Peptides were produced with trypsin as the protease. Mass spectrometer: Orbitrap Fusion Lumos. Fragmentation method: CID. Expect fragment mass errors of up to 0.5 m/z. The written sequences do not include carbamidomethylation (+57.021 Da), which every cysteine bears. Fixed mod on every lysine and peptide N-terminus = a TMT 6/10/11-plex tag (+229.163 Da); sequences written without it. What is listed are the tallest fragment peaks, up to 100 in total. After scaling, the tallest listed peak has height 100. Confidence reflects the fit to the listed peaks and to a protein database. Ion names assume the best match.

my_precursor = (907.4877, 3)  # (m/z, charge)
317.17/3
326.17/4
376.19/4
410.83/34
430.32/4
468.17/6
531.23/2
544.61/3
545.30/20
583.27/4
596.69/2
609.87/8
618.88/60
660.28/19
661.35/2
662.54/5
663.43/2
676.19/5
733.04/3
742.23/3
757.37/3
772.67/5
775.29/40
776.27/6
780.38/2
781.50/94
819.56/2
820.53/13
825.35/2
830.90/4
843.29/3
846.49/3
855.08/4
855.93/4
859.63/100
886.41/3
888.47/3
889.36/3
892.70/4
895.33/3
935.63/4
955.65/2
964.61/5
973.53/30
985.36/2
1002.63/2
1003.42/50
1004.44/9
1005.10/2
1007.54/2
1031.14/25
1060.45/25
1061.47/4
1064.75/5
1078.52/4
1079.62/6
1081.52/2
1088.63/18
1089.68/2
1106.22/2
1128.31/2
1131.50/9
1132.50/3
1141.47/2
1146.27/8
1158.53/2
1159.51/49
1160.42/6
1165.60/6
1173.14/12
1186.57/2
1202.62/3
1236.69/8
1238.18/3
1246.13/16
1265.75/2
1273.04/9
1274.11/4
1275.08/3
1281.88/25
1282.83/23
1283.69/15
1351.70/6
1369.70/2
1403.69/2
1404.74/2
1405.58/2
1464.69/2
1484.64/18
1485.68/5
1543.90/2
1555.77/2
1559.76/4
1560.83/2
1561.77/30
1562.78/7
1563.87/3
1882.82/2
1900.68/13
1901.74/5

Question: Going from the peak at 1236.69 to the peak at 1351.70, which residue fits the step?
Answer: The interval measures 115.01 and matches aspartate (D), residue mass 115.03.

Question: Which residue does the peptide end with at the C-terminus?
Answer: It is lysine (K).

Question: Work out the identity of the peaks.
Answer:
* 376.19 = y1+ +K
* 820.53 = y3+ +SK
* 410.83 = y3++
* 935.63 = y4+ +D
* 1165.60 = y6+ +TE
* 583.27 = y6++
* 1236.69 = y7+ +A
* 618.88 = y7++
* 1351.70 = y8+ +D
* 1464.69 = y9+ +L
* 733.04 = y9++
* 1561.77 = y10+ +P
* 781.50 = y10++
* 830.90 = y11++ +V
* 859.63 = y12++ +G
* 973.53 = y14++ +LD
* 1031.14 = y15++ +D
* 1088.63 = y16++ +D
* 1146.27 = y17++ +D
* 1202.62 = y18++ +L
* 317.17 = b1+ +S
* 430.32 = b2+ +L
* 545.30 = b3+ +D
* 660.28 = b4+ +D
* 775.29 = b5+ +D
* 888.47 = b6+ +L
* 1003.42 = b7+ +D
* 1060.45 = b8+ +G
* 1159.51 = b9+ +V
* 1369.70 = b11+ +PL
* 1484.64 = b12+ +D
* 1555.77 = b13+ +A
* 1900.68 = b16+ +TED
* 1173.14 = b18++ +SK
* 757.37 = b5-H2O+
* 1141.47 = b9-H2O+
* 1882.82 = b16-H2O+
* 1131.50 = a9+
* 661.35 = b4+ 13C
* 776.27 = b5+ 13C
* 1004.44 = b7+ 13C
* 1061.47 = b8+ 13C
* 1160.42 = b9+ 13C
* 1485.68 = b12+ 13C
* 1562.78 = y10+ 13C
* 1901.74 = b16+ 13C

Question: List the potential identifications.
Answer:
1) SLDDDLDGVPLDATEDSKK: firm, 99%

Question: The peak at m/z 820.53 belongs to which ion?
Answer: The identity of the m/z 820.53 peak is y3+: the last 3 residues (SKK), charge 1+.